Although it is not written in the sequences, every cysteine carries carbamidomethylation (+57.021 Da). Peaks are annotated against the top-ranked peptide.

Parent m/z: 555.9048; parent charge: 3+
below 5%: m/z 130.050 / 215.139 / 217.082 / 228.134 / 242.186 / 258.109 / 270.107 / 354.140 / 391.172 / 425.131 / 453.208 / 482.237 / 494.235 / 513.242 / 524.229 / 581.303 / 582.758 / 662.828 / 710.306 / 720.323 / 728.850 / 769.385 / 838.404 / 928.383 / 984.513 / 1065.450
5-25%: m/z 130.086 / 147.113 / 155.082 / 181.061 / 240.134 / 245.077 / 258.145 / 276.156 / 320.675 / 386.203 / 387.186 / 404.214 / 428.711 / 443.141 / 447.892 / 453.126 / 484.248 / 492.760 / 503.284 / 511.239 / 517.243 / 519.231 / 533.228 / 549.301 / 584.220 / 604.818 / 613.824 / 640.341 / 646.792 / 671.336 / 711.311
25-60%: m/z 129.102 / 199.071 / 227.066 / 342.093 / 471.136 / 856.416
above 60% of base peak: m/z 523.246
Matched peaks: y1 147.113 | y2 276.156 | y3 404.214 | y4 503.284 | y5 640.341 | y5++ 320.675 | y6 769.385 | y7 856.416 | y7++ 428.711 | y8 984.513 | y8++ 492.760 | y9++ 549.301 | y10++ 613.824 | y11++ 671.336 | y11+++ 447.892 | y12++ 728.850 | y1-H2O 129.102 | y1-NH3 130.086 | y2-H2O 258.145 | y3-H2O 386.203 | y3-NH3 387.186 | y7-H2O 838.404 | y8-NH3++ 484.248 | y10-H2O++ 604.818 | y11-NH3++ 662.828 | b2-H3PO4 227.066 | b3-H3PO4 342.093 | b4-H3PO4 471.136 | b5-H3PO4 584.220 | b8-H3PO4 928.383 | b9-H3PO4 1065.450 | b9-H3PO4++ 533.228 | b10-H3PO4++ 582.758 | b11-H3PO4++ 646.792 | b12-H3PO4++ 711.311 | prec-H3PO4+++ 523.246 | internal SE-H2O 199.071 | internal SE 217.082 | internal VQ 228.134 | internal IK 242.186 | internal DE 245.077 | internal QE 258.109 | internal SEH 354.140 | internal SEHV 453.208 | internal KSEH 482.237 | internal EHVQ 494.235
Leading candidate: (ac)-S(ph)DDEIKSEHVQEK
Estimated probability: 99%
Close rivals: nothing close
PTMs: acetylation on the N-terminus and phosphorylation on S1; Elemental formula: C65H105N18O31P; Theoretical neutral mass: 1664.6931 Da; Intensity explained: 87%; Backbone bonds with an ion: 12 of 12; Measured neutral mass: 1664.693 Da

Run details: The sample is from Caenorhabditis elegans. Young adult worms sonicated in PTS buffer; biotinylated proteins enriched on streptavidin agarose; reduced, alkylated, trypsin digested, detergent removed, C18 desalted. For digestion, trypsin was used. The instrument was Q Exactive HF, and the fragmentation method was HCD.